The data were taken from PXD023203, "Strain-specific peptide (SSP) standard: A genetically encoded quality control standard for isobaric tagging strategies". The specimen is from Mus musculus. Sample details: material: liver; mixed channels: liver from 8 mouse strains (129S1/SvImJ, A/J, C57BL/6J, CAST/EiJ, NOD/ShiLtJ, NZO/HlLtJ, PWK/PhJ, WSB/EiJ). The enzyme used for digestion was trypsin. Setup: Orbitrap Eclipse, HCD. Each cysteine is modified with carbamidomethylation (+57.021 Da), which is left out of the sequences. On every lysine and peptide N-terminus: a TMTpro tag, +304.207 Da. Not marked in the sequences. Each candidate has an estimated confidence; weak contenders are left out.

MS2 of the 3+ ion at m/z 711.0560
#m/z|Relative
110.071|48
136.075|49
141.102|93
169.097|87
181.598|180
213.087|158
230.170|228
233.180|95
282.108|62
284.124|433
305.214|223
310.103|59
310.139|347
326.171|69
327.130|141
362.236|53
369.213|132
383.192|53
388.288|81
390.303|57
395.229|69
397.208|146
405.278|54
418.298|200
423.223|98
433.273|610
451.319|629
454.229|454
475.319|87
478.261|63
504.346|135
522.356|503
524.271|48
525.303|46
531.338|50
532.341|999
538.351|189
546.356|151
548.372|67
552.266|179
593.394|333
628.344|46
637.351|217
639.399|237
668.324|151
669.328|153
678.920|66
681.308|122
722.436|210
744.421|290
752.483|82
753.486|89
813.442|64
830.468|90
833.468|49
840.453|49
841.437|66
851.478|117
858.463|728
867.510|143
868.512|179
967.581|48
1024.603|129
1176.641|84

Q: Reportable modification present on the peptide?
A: Negative.

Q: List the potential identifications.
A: QVPDNPPDLEEAAK
Match probability: 99%

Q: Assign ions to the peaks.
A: 532.341 b2 | 858.463 b5 | 451.319 y1 | 433.273 b1 | 522.356 y2 | 310.139 int. PPD | 593.394 y3 | 744.421 b4 | 305.214 tag ion | 637.351 y9^2+ | 722.436 y4 | 552.266 int. PPDLE | 213.087 int. PD | 327.130 int. PDN | 504.346 a2 | 681.308 int. PPDLEE | 851.478 y5 | 423.223 int. PPDL | 830.468 a5 | 1176.641 y8 | 326.171 int. PDL | 841.437 b5-NH3 | 405.278 a1 | 840.453 b5-H2O | 833.468 y5-H2O | 628.344 y9-H2O^2+

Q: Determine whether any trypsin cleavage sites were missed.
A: No missed sites.

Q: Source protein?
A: Isoform IIB2 of Low affinity immunoglobulin gamma Fc region receptor II (Fcgr2, P08101-2), residues 240 to 253.